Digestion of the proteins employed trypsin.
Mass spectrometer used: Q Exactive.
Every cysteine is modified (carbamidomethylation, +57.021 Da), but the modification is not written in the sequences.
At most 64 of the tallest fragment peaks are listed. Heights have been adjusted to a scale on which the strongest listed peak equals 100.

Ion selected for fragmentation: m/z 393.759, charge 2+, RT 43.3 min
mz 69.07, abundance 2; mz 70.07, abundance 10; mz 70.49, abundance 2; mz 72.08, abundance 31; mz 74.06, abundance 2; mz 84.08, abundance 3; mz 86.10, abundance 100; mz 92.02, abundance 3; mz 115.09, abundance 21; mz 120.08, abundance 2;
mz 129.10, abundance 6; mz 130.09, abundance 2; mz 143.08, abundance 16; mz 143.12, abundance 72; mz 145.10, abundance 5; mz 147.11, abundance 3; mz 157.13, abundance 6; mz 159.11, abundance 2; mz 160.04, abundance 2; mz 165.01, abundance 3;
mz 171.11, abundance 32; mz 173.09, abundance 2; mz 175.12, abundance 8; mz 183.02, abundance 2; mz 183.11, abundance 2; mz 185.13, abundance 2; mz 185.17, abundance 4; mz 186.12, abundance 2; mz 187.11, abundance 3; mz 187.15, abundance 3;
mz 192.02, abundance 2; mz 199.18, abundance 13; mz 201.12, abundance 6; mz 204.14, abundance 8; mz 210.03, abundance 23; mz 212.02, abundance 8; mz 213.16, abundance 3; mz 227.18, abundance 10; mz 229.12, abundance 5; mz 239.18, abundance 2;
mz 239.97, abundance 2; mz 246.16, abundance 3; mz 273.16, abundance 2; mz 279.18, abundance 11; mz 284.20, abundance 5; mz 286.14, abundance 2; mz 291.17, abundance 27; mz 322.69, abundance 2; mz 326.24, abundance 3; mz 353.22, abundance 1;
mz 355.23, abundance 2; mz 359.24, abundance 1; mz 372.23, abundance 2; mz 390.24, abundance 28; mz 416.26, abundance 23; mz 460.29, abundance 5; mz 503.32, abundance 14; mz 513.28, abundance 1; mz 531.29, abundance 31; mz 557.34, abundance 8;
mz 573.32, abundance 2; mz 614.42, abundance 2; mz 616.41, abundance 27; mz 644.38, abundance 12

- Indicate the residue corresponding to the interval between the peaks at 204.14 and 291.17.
  The gap amounts to 87.03; the matching residue is serine (S) at residue mass 87.03.

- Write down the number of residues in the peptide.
  Number of residues: 8.

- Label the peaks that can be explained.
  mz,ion
147.11,y1+
204.14,y2+
291.17,y3+
390.24,y4+
503.32,y5+
616.41,y6+
171.11,b2+
284.20,b3+
129.10,y1-H2O+
130.09,y1-NH3+
186.12,y2-H2O+
187.11,y2-NH3+
273.16,y3-H2O+
372.23,y4-H2O+
143.12,a2+
185.17,internal VL-CO
199.18,internal LI-CO
213.16,internal VL
227.18,internal LI
326.24,internal VLI
72.08,immonium V
84.08,immonium K-NH3
86.10,immonium L/I

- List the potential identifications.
  * AVLIVSGK [99%]
Probable co-eluting peptide: AAIDGIAR/2 at m/z 393.73, with b2+ 143.08, y1+ 175.12, y2+ 246.16, y3+ 359.24, y4+ 416.26, y5+ 531.29, y6+ 644.38